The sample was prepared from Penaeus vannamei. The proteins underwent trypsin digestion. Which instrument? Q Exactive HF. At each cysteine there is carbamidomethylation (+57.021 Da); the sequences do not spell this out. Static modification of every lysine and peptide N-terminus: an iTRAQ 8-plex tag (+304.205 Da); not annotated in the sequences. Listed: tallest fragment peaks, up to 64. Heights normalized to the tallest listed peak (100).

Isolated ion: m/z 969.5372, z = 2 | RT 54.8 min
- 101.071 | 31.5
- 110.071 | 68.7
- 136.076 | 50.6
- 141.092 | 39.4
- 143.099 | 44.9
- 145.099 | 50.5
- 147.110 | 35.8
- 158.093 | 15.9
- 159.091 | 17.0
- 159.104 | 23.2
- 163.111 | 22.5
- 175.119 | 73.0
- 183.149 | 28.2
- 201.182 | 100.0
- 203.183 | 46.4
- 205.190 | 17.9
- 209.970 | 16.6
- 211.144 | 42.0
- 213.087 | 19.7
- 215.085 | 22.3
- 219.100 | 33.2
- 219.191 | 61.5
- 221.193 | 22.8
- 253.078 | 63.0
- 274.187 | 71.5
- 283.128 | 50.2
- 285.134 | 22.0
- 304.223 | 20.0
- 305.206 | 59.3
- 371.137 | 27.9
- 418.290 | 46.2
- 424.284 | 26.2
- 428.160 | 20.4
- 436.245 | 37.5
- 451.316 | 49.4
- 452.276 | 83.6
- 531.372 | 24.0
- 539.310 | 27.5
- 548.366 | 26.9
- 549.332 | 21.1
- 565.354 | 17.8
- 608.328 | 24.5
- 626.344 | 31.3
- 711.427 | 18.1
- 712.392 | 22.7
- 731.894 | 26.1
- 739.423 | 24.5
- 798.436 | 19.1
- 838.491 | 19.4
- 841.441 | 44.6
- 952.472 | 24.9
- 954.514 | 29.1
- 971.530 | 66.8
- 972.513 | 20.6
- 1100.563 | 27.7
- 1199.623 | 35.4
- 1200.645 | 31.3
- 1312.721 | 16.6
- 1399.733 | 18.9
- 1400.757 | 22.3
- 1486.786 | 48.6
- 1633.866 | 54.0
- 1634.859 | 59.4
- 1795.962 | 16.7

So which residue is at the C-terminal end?
Residue: arginine (R).

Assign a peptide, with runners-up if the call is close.
FSSIVEGVNNAIEVR (prob. 0.99)

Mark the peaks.
- 158.09: y1-NH3
- 175.12: y1
- 274.19: y2
- 424.28: a1
- 452.28: b1
- 539.31: b2
- 608.33: b3-H2O
- 626.34: b3
- 711.43: a4
- 739.42: b4
- 838.49: b5
- 954.51: y9-NH3
- 971.53: y9
- 1100.56: y10
- 1199.62: y11
- 1312.72: y12
- 1399.73: y13
- 1486.79: y14

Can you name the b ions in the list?
b1, b2, b3, b4 and b5.

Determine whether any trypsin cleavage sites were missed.
The peptide contains none.